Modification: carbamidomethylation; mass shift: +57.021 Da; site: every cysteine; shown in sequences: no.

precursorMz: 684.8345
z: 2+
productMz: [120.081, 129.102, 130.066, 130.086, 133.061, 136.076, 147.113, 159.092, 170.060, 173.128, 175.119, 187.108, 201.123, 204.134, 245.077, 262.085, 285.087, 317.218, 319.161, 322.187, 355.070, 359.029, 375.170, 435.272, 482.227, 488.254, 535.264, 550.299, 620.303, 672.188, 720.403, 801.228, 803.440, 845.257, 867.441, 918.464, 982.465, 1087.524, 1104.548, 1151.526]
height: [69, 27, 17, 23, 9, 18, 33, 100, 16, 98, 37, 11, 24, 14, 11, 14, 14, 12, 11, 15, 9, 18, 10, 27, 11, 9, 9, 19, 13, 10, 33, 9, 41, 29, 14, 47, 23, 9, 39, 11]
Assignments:
y1 +R 175.119
y2 +F 322.187
y3 +L 435.272
y4 +D 550.299
y6 +GL 720.403
y7 +M[Oxidation] 867.441
y8 +D 982.465
b2 +SI 201.123
y7-CH4SO 803.440
y8-CH4SO 918.464
y9-CH4SO 1104.548
y9-NH3 1151.526
a2 173.128
F immonium 120.081
W immonium 159.092
Assignment: SIWDM[Oxidation]GLDLFR
Match confidence: low, 50%
Next best: SLWDM[Oxidation]GLDLFR (low, 50%)
Neutral mass: 1367.654 Da

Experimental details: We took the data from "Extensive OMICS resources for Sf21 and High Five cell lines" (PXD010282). Species in the dataset: Spodoptera frugiperda and Trichoplusia ni. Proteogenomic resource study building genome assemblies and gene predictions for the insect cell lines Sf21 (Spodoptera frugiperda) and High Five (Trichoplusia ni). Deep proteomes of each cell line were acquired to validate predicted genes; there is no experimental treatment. Sample details: strain: Sf21; material: cells; extract: tryptic peptides, high pH reversed-phase prefractionated; method: MaxQuant Andromeda peak list, HCD FTMS. Enzymatic digestion was performed using trypsin. Charge deconvolution was applied to those fragments whose charge was readable.